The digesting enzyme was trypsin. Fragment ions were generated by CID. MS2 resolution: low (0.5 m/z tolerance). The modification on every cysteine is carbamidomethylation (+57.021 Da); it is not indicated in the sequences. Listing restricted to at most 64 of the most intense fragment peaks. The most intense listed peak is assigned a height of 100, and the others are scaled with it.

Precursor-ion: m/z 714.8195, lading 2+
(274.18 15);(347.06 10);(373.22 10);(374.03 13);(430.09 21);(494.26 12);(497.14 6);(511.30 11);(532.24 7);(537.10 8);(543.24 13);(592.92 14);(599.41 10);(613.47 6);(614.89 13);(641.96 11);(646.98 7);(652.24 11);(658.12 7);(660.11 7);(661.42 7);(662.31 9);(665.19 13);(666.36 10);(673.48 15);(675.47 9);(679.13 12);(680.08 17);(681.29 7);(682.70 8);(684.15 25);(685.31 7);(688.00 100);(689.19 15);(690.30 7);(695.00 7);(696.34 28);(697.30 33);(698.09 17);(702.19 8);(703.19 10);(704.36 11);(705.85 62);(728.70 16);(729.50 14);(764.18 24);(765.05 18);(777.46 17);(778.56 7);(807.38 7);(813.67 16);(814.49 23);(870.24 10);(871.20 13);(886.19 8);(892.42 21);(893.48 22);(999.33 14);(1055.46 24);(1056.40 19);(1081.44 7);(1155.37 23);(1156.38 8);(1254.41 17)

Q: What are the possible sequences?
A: DEEYDSM(ox)LGVVR
Match confidence: 99%

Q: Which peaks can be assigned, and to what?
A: y2 (274.18); y3 (373.22); y5 (543.24); y7 (777.46); y8 (892.42); y9 (1055.46); y10 2+ (592.92); b3 (374.03); b4 (537.10); b5 (652.24); b7 (886.19); b8 (999.33); b10 (1155.37); b11 (1254.41); precursor-H2O 2+ (705.85); y7 13C (778.56); b10 13C (1156.38)

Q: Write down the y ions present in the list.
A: y2, y3, y5, y7, y8, y9 and y10.

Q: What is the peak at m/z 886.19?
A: The peak at m/z 886.19 comes from b7, that is, the first 7 residues (DEEYDSM), charge 1+.